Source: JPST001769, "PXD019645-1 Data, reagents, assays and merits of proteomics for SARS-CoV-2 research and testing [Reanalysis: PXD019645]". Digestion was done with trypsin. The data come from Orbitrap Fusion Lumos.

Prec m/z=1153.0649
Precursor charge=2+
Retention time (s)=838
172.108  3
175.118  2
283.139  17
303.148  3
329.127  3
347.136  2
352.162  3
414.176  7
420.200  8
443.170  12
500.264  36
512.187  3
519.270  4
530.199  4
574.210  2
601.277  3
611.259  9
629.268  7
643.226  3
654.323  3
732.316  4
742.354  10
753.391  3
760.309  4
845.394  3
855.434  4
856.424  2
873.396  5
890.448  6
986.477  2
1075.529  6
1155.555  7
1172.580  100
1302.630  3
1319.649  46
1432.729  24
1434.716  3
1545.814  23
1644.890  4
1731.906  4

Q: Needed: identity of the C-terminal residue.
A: Residue: arginine (R).

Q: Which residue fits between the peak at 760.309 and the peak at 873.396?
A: The two peaks differ by 113.087; this matches leucine or isoleucine (L/I), residue mass 113.084.

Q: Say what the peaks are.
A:
175.118: y1
420.200: y4
519.270: y5
890.448: y9
1075.529: y11
1172.580: y12
1319.649: y13
1432.729: y14
1545.814: y15
1644.890: y16
1731.906: y17
414.176: b4
574.210: b5
760.309: b7
873.396: b8
986.477: b9
1155.555: y12-17
1302.630: y13-17
643.226: b6-18
732.316: a7
845.394: a8
283.139: internal PGQ
329.127: internal C[+57.0215]SV-18
347.136: internal C[+57.0215]SV
443.170: internal PGQC[+57.0215]
530.199: internal PGQC[+57.0215]S
629.268: internal PGQC[+57.0215]SV

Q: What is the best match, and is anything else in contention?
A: MPGQC[+57.0215]SVLLFPGQGSQVVGMGR
Confidence in the match: 99%

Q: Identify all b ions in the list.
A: b4, b5, b7, b8 and b9.

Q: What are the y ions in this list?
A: y1, y4, y5, y9, y11, y12, y13, y14, y15, y16 and y17.

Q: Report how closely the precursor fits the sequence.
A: Theoretical m/z = 1153.0661, thus error = -1.1 ppm.

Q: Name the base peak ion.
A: m/z 1172.580: y12, the last 12 residues (PGQGSQVVGMGR), charge 1+.